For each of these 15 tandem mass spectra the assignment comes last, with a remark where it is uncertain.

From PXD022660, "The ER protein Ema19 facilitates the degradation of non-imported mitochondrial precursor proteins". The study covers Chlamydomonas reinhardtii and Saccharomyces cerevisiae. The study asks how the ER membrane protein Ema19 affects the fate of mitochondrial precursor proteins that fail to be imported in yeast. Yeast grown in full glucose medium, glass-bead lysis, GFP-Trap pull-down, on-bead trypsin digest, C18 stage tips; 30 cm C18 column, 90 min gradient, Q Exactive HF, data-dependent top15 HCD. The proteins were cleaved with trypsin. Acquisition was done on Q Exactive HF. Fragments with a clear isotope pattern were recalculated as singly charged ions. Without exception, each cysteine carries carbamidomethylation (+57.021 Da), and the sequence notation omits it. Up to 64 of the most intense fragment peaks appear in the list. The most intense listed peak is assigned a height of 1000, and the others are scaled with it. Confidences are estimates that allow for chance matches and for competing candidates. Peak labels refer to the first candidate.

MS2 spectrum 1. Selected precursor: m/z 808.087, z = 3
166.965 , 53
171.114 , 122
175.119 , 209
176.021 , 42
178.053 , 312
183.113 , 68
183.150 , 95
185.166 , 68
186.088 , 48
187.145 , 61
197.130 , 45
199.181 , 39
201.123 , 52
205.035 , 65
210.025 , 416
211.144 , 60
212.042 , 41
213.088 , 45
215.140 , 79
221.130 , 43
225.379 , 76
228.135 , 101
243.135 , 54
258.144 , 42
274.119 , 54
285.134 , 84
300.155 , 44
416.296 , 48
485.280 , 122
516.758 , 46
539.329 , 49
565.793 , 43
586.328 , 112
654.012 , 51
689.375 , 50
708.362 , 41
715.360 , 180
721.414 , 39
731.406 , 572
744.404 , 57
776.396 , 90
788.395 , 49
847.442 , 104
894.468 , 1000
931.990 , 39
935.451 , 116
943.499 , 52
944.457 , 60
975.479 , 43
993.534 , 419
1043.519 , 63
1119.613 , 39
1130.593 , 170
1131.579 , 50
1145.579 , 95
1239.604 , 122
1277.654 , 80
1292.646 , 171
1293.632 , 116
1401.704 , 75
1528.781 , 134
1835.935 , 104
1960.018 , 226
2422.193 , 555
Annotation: 171.11 is b(2); 175.12 is y(1); 183.11 is internal SL-H2O; 183.15 is internal PI-CO; 201.12 is internal SL; 211.14 is internal PI; 215.14 is internal LE-CO; 243.14 is internal LE; 285.13 is internal FH; 300.16 is b(3); 516.76 is b(10)++; 565.79 is y(10)++; 586.33 is b(6); 715.36 is b(13)++; 731.41 is y(7); 744.40 is y(13)++; 894.47 is y(8); 935.45 is b(9); 993.53 is y(9); 1130.59 is y(10); 1145.58 is b(11); 1277.65 is y(11); 1292.65 is b(12); 1528.78 is b(14)
Assignment: GLETGKDSFPIFHVYPTSSLAR
Confidence: very strong, 99%
Chemical formula: C111H168N28O33; Protein: Protein SDS23 (SDS23, P53172); Measured neutral mass: 2421.239 Da; Order not fixed by the main ion series: G1-L2, T4-K6, D7-F9, P16-A21

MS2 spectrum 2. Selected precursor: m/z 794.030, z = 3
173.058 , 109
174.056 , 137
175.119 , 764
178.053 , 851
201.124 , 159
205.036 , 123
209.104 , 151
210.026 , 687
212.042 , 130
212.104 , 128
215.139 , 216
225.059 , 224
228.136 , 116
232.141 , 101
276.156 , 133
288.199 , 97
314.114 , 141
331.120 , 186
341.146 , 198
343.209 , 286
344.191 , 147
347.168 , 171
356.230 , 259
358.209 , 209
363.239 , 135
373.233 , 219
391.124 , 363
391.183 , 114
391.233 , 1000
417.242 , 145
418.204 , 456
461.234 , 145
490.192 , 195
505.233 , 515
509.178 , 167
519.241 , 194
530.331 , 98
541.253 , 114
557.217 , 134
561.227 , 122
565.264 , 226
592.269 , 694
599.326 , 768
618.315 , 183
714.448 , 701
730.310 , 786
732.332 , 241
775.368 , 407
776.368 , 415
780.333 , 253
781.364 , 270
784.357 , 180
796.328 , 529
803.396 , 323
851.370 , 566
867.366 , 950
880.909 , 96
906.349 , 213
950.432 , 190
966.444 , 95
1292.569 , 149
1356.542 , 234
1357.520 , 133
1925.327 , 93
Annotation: 209.10 is b(2); 276.16 is y(2); 391.18 is y(3); 461.23 is b(9)-H2O++; 519.24 is y(4); 599.33 is b(6); 618.32 is y(5)
Assignment: HAPPPVPNETDNDSQYVQDEK
Confidence: strong, 90%
Chemical formula: C101H150N28O39; Protein: Oxysterol-binding protein homolog 2 (OSH2, Q12451); Measured neutral mass: 2379.068 Da; Order not fixed by the main ion series: H1-A2, P3-V6, P7-Y16, E20-K21

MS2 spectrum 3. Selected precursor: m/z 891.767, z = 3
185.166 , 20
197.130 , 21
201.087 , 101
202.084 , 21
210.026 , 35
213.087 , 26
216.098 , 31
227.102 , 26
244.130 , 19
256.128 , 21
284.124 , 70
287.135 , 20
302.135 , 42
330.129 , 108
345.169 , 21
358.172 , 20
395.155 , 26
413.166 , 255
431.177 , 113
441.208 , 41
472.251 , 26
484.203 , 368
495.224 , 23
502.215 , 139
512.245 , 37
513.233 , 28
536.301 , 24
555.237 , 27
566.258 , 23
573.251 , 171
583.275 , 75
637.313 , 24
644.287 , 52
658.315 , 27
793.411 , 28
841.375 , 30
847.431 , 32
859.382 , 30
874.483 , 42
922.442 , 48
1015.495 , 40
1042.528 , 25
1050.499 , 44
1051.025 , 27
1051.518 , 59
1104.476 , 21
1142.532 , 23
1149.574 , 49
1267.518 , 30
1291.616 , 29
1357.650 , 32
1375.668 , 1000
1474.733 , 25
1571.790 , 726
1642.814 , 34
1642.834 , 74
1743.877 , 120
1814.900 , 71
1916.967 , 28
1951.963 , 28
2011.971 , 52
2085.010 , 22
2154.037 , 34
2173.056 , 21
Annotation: 197.13 is internal PV; 201.09 is b(2); 216.10 is internal NT; 227.10 is internal PE; 244.13 is internal TAA; 287.14 is internal ANT; 302.14 is a(3); 330.13 is b(3); 358.17 is internal AANT; 413.17 is b(4)-H2O; 431.18 is b(4); 484.20 is b(5)-H2O; 502.22 is b(5); 536.30 is y(5); 555.24 is b(6)-H2O; 573.25 is b(6); 583.28 is internal PEVQE; 644.29 is b(7); 793.41 is y(7); 841.38 is b(9)-H2O; 859.38 is b(9); 922.44 is y(8); 1015.50 is y(19)++; 1050.50 is y(9); 1051.03 is y(20)++; 1149.57 is y(10); 1357.65 is y(12)-H2O; 1375.67 is y(12); 1474.73 is y(13); 1571.79 is y(14); 1642.83 is y(15); 1743.88 is y(16); 1814.90 is y(17); 2011.97 is y(19)-H2O; 2154.04 is y(21)-H2O
Assignment: (ac)-SAETAAANTATAPVPEVQEQESSKSK
Confidence: very strong, 99%
Chemical formula: C110H181N31O46; Protein: RNA-binding protein SRO9 (SRO9, P25567); Measured neutral mass: 2672.279 Da; Order not fixed by the main ion series: S1-A2, N8-T9, P15-E16, Q20-E21, S22-K26

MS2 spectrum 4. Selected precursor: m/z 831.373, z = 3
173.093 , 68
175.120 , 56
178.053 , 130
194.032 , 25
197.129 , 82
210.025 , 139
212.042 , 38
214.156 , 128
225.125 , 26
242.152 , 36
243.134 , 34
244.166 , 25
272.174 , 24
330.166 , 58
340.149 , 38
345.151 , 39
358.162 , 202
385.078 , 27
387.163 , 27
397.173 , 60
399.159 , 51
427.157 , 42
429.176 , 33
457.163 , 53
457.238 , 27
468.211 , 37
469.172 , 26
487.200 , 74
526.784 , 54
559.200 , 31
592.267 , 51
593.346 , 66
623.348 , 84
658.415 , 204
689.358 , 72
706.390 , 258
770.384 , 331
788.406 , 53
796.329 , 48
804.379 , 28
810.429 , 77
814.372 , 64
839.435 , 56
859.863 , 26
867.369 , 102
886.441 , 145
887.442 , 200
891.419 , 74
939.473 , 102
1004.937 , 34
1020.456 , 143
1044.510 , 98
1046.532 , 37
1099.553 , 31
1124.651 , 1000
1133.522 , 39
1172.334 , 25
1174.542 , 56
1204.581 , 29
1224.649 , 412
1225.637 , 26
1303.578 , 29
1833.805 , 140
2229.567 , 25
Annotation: 214.16 is a(2); 225.13 is b(2)-NH3; 242.15 is b(2); 340.15 is b(3)-NH3; 397.17 is b(4)-NH3; 468.21 is b(5)-NH3; 689.36 is y(6); 804.38 is y(7); 859.86 is y(16)-H2O++; 891.42 is y(8); 1020.46 is y(9); 1133.52 is y(10); 1204.58 is y(11); 1833.81 is y(17)
Assignment: QIDGASSPSSNEDALESDNNEKGK
Confidence: strong, 90%
Chemical formula: C98H158N30O46; Protein: Polyamine transporter 3 (TPO3, Q06451); Measured neutral mass: 2491.097 Da; Order not fixed by the main ion series: Q1-I2, D3-S7, P8-D13, N19-K24

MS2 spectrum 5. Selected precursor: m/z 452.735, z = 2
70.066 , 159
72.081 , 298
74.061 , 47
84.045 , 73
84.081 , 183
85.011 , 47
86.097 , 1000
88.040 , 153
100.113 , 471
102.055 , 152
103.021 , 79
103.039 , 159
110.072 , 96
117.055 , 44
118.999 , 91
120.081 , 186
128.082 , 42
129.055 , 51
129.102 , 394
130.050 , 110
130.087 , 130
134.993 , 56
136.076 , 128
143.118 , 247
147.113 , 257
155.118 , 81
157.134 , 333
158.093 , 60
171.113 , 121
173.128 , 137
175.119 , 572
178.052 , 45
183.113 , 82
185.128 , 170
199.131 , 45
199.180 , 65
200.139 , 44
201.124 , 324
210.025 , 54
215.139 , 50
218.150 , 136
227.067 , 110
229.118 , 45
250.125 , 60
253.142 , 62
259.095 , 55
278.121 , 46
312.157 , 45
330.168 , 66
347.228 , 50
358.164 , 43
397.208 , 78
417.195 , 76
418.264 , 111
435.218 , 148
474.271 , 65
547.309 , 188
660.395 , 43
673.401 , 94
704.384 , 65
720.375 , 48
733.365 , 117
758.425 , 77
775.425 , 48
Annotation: 72.08 is V immonium; 74.06 is T immonium; 84.05 is E-H2O immonium; 84.08 is K-NH3 immonium; 86.10 is L/I immonium; 88.04 is D immonium; 102.06 is a(1); 129.10 is y(1)-H2O; 130.05 is b(1); 130.09 is y(1)-NH3; 147.11 is y(1); 200.14 is y(2)-H2O; 201.12 is y(2)-NH3; 218.15 is y(2); 227.07 is b(2)-H2O; 330.17 is a(3); 358.16 is b(3); 418.26 is y(4); 547.31 is y(5); 660.40 is y(6); 775.43 is y(7)
Assignment: (ac)-SDLETVAK
Confidence: very strong, 99%
Chemical formula: C38H65N9O16; Protein: Importin alpha re-exporter (CSE1, P33307); Measured neutral mass: 903.455 Da; Order not fixed by the main ion series: T5-V6

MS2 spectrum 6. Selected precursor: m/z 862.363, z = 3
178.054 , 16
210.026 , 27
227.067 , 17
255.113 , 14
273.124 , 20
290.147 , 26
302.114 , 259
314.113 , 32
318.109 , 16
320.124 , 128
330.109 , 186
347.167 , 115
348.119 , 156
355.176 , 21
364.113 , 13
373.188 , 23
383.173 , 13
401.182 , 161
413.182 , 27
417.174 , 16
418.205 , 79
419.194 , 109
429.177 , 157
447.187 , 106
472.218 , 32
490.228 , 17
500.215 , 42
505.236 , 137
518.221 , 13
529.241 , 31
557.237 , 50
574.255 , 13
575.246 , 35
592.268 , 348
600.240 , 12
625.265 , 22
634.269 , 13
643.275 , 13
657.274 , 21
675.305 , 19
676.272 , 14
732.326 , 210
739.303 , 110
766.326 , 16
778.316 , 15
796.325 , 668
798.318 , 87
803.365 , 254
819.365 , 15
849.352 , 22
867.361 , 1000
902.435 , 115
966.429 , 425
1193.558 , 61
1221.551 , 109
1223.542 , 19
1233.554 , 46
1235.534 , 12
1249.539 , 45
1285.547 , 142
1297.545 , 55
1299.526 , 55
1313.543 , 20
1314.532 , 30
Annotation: 417.17 is y(6)-H2O++; 803.37 is b(12)++; 849.35 is b(7)
Assignment: LDTCPDFWNRYHEDIQCCR
Confidence: weak, 60%
Other contenders: something else - weak, 40%
Measured neutral mass: 2584.067 Da

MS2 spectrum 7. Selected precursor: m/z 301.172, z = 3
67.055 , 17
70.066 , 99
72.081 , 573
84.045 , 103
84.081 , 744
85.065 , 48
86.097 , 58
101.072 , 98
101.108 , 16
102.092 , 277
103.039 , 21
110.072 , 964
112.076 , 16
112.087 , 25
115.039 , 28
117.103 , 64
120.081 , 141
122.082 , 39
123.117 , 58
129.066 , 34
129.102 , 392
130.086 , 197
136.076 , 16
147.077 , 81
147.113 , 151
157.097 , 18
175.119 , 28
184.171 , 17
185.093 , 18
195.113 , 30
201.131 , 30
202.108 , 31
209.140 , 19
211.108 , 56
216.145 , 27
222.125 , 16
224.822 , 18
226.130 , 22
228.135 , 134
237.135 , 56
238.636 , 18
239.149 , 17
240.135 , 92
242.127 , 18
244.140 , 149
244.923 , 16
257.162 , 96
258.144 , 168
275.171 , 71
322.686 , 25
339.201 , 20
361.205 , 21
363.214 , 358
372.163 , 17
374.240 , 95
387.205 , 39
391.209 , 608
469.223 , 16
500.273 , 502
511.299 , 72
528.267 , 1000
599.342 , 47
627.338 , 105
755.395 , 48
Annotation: 72.08 is V immonium; 84.05 is Q-NH3 immonium; 84.08 is K-NH3 immonium; 101.07 is Q immonium; 101.11 is K immonium; 110.07 is H immonium; 112.09 is R-NH3 immonium; 120.08 is F immonium; 129.10 is y(1)-H2O; 130.09 is y(1)-NH3; 147.11 is y(1); 209.14 is internal HV-CO; 216.15 is a(2); 226.13 is b(2)-H2O; 228.14 is internal VQ; 237.14 is internal HV; 244.14 is b(2); 257.16 is y(2)-H2O; 258.14 is y(2)-NH3; 275.17 is y(2); 363.21 is a(3); 374.24 is y(3); 391.21 is b(3); 500.27 is a(4); 511.30 is y(4); 528.27 is b(4); 599.34 is a(5); 627.34 is b(5); 755.40 is b(6)
Assignment: RSFHVQK
Confidence: very strong, 99%
Chemical formula: C40H64N14O10; Measured neutral mass: 900.494 Da; Order not fixed by the main ion series: R1-S2

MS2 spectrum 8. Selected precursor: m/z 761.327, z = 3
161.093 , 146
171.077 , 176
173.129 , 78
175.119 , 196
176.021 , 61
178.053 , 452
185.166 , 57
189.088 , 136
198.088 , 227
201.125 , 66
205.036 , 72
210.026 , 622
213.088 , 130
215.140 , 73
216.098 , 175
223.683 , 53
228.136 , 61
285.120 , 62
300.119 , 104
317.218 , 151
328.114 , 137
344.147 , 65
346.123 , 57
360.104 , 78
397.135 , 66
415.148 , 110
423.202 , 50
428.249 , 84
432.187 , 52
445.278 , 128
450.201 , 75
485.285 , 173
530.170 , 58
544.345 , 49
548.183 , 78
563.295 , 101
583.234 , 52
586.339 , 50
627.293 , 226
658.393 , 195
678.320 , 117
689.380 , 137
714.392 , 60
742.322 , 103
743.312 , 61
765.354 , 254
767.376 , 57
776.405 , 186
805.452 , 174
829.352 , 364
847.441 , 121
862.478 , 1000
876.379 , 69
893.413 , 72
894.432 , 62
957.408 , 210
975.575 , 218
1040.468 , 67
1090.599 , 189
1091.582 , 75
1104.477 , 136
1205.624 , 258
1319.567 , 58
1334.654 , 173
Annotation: 175.12 is y(1); 198.09 is b(3)-H2O; 216.10 is b(3); 300.12 is internal SPD; 328.11 is internal PDD; 415.15 is internal SPDD; 423.20 is y(3); 432.19 is b(5)-H2O; 450.20 is b(5); 563.30 is y(5)-CH4SO; 627.29 is y(5); 678.32 is y(6)-CH4SO; 742.32 is y(6); 765.35 is y(7)-CH4SO; 829.35 is y(7); 893.41 is y(8)-CH4SO; 957.41 is y(8); 1104.48 is y(9); 1319.57 is y(11)
Assignment: GSAFSPDDSVSQFQSDGFM(ox)TR
Confidence: very strong, 99%
Chemical formula: C96H140N26O37S; Protein: Vacuolar amino acid transporter 1 (AVT1, P47082); Measured neutral mass: 2280.959 Da; Order not fixed by the main ion series: G1-A3, F4-S5, P6-V10, S11-Q12, G17-F18, M19-T20

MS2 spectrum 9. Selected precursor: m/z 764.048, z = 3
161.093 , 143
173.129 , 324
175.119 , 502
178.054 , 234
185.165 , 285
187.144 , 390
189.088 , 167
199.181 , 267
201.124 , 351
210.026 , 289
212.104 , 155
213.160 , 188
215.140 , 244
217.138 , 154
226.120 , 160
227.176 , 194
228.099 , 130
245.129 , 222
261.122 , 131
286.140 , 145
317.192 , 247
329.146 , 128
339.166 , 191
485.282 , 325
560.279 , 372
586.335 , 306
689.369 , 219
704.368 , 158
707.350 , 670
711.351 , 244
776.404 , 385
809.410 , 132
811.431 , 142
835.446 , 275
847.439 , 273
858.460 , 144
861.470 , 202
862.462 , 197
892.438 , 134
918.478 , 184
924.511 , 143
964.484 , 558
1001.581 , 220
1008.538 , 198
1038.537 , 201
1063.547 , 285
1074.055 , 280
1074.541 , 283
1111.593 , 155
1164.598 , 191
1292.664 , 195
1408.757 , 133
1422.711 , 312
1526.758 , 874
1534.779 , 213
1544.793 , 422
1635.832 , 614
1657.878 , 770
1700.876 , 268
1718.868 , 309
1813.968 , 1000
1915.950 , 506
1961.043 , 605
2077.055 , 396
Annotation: 175.12 is y(1); 711.35 is y(13)++; 847.44 is y(7); 2077.06 is y(21)
Assignment: VGGVGGQAAATPSMTTGILNCTAR
Confidence: weak, 60%
Other contenders: something else - weak, 40%
Measured neutral mass: 2289.122 Da

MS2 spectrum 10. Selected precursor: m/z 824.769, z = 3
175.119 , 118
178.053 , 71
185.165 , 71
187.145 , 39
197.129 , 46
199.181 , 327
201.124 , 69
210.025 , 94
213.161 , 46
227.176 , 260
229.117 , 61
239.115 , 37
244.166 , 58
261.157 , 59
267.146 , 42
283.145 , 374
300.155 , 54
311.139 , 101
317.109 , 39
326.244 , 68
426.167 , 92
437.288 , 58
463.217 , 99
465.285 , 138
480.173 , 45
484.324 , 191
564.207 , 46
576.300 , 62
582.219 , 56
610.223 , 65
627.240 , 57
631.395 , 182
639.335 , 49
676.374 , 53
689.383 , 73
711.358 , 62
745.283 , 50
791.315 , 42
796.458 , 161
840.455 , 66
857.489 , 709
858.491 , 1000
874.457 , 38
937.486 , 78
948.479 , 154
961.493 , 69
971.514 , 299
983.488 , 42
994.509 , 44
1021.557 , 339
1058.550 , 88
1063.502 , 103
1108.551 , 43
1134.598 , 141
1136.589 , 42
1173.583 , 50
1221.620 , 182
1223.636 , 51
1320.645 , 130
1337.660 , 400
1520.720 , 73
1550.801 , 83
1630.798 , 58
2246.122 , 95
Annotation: 199.18 is a(2); 227.18 is b(2); 261.16 is y(2); 300.16 is internal VAE; 317.11 is internal SDN; 326.24 is b(3); 463.22 is y(4); 576.30 is y(5); 689.38 is y(6); 874.46 is y(8); 971.51 is y(9); 1058.55 is y(10); 1173.58 is y(11); 1320.65 is y(12); 1520.72 is y(14); 2246.12 is y(21)
Assignment: IIVLDNGKVAEFDSPGQLLSDNK
Confidence: very strong, 99%
Chemical formula: C109H178N28O37; Protein: Metal resistance protein YCF1 (YCF1, P39109); Measured neutral mass: 2471.285 Da; Order not fixed by the main ion series: L4-V9, A10-E11, G16-Q17, S20-D21, N22-K23

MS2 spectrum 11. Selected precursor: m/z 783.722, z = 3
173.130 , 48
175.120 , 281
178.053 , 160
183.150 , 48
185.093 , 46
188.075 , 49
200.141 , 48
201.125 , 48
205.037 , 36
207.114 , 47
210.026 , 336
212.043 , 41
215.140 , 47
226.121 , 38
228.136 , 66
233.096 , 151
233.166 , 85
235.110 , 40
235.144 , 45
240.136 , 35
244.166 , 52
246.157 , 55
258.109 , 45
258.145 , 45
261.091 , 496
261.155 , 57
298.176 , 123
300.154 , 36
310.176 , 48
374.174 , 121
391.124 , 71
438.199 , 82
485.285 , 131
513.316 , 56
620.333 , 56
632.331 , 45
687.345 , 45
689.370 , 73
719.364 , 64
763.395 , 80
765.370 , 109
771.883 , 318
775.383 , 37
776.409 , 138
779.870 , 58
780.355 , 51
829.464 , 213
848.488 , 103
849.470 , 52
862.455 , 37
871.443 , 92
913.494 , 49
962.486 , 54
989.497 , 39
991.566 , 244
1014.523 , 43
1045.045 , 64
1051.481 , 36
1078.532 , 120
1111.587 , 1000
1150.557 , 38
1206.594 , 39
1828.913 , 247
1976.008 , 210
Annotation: 175.12 is y(1); 200.14 is internal AK; 207.11 is internal FS-CO; 226.12 is internal QP; 228.14 is internal NI; 233.10 is a(2); 235.11 is internal FS; 261.09 is b(2); 300.15 is internal PTT; 374.17 is b(3); 620.33 is y(11)++; 763.40 is y(14)++; 829.46 is y(7); 862.46 is y(16)-H2O++; 871.44 is y(16)++; 1014.52 is y(9); 1045.05 is y(19)++; 1111.59 is y(10); 1828.91 is y(17); 1976.01 is y(18)
Assignment: MEIFSSETNAKPGQPTTNIQR
Confidence: very strong, 99%
Chemical formula: C99H161N29O35S; Protein: Rab guanine nucleotide exchange factor SEC2 (SEC2, P17065); Measured neutral mass: 2348.144 Da; Order not fixed by the main ion series: M1-E2, S6-E7, T8-A10, G13-Q14, P15-Q20

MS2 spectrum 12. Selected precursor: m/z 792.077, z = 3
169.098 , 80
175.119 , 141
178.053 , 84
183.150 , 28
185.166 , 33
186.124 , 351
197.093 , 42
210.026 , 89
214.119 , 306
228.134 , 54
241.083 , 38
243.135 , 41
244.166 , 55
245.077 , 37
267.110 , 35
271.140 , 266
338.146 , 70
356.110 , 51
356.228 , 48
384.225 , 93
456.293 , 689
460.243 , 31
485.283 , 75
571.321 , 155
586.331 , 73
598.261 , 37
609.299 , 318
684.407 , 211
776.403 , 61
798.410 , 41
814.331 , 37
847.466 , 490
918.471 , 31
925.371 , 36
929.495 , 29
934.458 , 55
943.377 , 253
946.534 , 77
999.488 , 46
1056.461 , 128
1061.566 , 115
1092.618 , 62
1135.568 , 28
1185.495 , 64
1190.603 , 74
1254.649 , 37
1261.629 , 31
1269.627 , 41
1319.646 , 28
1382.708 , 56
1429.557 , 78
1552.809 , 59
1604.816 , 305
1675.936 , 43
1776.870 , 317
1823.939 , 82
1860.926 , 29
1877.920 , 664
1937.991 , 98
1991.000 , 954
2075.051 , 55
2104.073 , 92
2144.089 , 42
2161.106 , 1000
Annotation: 175.12 is y(1); 186.12 is a(2); 197.09 is b(2)-NH3; 214.12 is b(2); 271.14 is b(3); 356.23 is a(4); 384.23 is b(4); 609.30 is y(5); 934.46 is y(8); 1261.63 is y(11); 1604.82 is y(14); 1776.87 is y(16); 1877.92 is y(17); 1991.00 is y(18); 2104.07 is y(19); 2144.09 is y(20)-NH3; 2161.11 is y(20)
Assignment: NVGIITGDMLVNGRPIDASFER
Confidence: strong, 90%
Chemical formula: C102H168N30O33S; Protein: Protein SNQ2 (SNQ2, P32568); Measured neutral mass: 2373.209 Da; Order not fixed by the main ion series: N1-V2, G7-D8, M9-V11, N12-R14, P15-D17, A18-E21

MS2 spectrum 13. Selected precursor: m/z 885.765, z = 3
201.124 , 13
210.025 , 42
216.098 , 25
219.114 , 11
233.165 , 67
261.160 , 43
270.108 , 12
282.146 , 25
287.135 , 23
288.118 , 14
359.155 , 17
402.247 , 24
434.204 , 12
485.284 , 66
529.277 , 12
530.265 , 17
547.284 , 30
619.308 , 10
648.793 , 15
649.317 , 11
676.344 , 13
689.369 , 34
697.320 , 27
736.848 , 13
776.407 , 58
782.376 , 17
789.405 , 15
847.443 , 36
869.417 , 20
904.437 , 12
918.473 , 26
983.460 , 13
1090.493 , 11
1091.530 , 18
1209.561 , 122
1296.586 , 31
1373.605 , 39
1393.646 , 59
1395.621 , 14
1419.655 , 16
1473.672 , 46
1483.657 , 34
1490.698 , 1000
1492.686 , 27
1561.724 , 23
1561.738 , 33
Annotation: 201.12 is internal LS; 216.10 is internal SQ; 219.11 is internal AF; 233.17 is a(2); 261.16 is b(2); 270.11 is internal DTA-H2O; 282.15 is internal PPS; 287.14 is internal SQA; 288.12 is internal DTA; 359.16 is internal DTAA; 402.25 is y(3); 434.20 is internal SQAF; 529.28 is b(5)-H2O; 530.27 is b(5)-NH3; 547.28 is b(5); 648.79 is y(11)++; 676.34 is b(6)-H2O; 697.32 is y(12)++; 736.85 is y(13)-H2O++; 782.38 is y(6); 869.42 is y(7); 904.44 is b(8)-H2O; 983.46 is y(8); 1209.56 is y(10); 1296.59 is y(11); 1393.65 is y(12); 1473.67 is y(13)-NH3; 1490.70 is y(13); 1561.74 is y(14)
Assignment: FLSQAFIDTAAPPSPENSHQDNLR
Confidence: strong, 90%
Chemical formula: C116H175N33O39; Protein: Altered inheritance of mitochondria protein 46, mitochondrial (AIM46, P38885); Measured neutral mass: 2654.273 Da; Order not fixed by the main ion series: F1-L2, S3-A5, F6-A10, P15-E16, H19-D21, N22-R24

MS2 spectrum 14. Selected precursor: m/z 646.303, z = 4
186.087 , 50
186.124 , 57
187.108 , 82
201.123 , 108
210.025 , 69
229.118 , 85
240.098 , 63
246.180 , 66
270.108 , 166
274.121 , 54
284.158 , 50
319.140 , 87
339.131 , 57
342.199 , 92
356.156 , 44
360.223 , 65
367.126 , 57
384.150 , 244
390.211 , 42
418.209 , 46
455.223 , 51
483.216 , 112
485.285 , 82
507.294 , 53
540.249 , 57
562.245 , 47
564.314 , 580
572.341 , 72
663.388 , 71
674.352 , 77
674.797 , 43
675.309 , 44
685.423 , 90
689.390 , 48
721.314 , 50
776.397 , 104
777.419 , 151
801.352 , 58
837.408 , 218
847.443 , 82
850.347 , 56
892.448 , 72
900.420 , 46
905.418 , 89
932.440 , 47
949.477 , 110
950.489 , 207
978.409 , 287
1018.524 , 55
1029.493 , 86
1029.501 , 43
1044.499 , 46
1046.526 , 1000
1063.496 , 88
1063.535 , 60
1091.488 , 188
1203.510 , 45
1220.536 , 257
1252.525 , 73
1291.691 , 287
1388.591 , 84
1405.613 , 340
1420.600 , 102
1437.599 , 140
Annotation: 507.29 is b(4); 564.31 is b(5); 675.31 is b(13)++; 932.44 is b(9)-H2O
Assignment: HRRGGDDVGQDGVPSWVADVGCSR
Confidence: weak, 45%
Other contenders: something else - weak, 55%
Measured neutral mass: 2581.183 Da

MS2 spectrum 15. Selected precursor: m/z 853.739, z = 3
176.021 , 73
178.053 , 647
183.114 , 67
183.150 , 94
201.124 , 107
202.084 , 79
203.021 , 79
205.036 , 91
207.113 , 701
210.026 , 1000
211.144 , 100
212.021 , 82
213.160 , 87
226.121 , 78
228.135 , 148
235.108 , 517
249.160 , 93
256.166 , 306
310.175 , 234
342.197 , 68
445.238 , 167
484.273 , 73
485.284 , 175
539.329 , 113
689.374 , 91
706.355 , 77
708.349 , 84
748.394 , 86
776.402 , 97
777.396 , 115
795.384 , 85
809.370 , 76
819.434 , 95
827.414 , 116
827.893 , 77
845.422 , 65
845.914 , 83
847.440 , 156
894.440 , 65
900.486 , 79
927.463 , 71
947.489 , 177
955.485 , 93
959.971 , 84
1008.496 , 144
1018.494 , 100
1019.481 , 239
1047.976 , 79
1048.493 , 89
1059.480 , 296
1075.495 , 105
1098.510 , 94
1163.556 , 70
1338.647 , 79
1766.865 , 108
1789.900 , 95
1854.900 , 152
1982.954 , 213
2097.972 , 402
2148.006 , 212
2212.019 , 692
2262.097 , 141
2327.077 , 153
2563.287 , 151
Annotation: 207.11 is a(2); 235.11 is b(2); 927.46 is y(16)++; 955.49 is y(9)-CH4SO; 1019.48 is y(9); 1766.87 is y(15); 1789.90 is y(16)-CH4SO; 1982.95 is y(17); 2097.97 is y(18); 2212.02 is y(19)
Assignment: AYLNDESLSYIRDPLNGQEM(ox)SK
Confidence: strong, 90%
Chemical formula: C109H171N29O40S; Protein: Exocyst complex component SEC5 (SEC5, P89102); Measured neutral mass: 2558.195 Da; Order not fixed by the main ion series: A1-Y2, L8-D13, P14-K22